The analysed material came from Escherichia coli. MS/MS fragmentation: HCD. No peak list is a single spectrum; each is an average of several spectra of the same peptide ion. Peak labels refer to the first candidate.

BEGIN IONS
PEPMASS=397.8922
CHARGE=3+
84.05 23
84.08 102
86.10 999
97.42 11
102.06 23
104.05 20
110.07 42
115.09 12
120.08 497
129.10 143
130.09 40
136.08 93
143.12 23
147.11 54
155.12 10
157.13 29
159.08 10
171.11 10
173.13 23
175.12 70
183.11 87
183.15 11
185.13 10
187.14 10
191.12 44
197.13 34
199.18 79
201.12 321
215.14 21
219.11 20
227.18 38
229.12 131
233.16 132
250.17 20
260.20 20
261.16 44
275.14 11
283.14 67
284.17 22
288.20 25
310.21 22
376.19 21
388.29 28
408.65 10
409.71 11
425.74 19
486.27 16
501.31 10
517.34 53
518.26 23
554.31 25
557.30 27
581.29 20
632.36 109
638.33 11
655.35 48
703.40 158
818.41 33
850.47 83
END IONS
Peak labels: y1 +K = 147.11; y2 +L = 260.20; y3 +K = 388.29; y4 +E = 517.34; y5 +N[Deamidated] = 632.36; y6 +A = 703.40; y7 +F = 850.47; y7 2+ = 425.74; b2 +LD = 229.12; y1-H2O = 129.10; y1-NH3 = 130.09; y4-H2O 2+ = 250.17; a2 = 201.12; internal FA-CO = 191.12; internal FA = 219.11; internal LF-CO = 233.16; internal LF = 261.16; internal DLF = 376.19; immonium E-H2O = 84.05; immonium K-NH3 = 84.08; immonium L/I = 86.10; immonium E = 102.06; immonium F = 120.08
Best candidate: LDLFAN[Deamidated]EKLK
Posterior probability: 99%
Competing matches: n/a
Calculated monoisotopic mass: 1190.6547 Da
Intensity explained: 75%
Protein: Fructose-1,6-bisphosphatase class 1 (fbp, P0A993)
Position in protein: 65-74
Organism: Escherichia coli
Stretches of unproven order: L1-D2